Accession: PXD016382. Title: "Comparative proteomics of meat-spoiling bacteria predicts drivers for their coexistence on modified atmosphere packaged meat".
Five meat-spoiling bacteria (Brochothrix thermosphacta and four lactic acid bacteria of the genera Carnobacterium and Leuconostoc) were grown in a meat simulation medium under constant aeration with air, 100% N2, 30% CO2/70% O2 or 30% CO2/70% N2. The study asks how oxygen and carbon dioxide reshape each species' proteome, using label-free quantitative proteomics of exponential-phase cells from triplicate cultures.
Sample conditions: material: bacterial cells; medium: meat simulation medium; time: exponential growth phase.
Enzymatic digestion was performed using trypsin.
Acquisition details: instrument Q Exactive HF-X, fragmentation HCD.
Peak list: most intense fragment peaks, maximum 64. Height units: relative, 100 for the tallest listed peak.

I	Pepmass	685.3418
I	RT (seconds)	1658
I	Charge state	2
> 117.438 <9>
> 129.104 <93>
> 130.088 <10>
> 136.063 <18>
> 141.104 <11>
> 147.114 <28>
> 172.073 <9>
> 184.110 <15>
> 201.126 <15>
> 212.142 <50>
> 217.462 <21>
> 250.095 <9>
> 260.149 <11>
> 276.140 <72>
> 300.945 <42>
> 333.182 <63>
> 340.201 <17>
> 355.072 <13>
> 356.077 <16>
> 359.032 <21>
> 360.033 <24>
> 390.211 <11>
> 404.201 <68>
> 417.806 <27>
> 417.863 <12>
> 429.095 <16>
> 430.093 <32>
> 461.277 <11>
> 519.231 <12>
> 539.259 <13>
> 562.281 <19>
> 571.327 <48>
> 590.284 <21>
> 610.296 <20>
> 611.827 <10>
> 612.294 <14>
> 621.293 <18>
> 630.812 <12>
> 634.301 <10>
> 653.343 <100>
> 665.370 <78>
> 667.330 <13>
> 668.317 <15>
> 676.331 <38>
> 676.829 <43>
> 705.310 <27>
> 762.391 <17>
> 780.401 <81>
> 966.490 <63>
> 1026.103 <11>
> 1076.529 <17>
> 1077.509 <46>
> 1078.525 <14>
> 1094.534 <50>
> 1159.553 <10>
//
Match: M(ox)KQWN(deam)GFKGEK
Reliability: 0.99
Chemical formula: C61H92N16O18S; Bond coverage: 8 of 10; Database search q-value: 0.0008; Protein match: Formate acetyltransferase (pflB, A0AAW9KBM5); Organism: Carnobacterium maltaromaticum; Neutral mass: 1368.669 Da; Order not shown by the fragments: G6-F7, G9-E10
Fragment matches: 129.104 y1-18, 130.088 y1-17, 147.114 y1, 212.142 b2-64, 276.140 b2, 333.182 y3, 340.201 b3-64, 404.201 b3, 461.277 y4, 539.259 y9-17^2, 590.284 b4, 611.827 y10^2, 612.294 b10^2, 653.343 prec-64^2, 665.370 y6, 676.331 prec-18^2, 676.829 prec-17^2, 705.310 b5, 762.391 y7-18, 780.401 y7, 966.490 y8, 1076.529 y9-18, 1077.509 y9-17, 1094.534 y9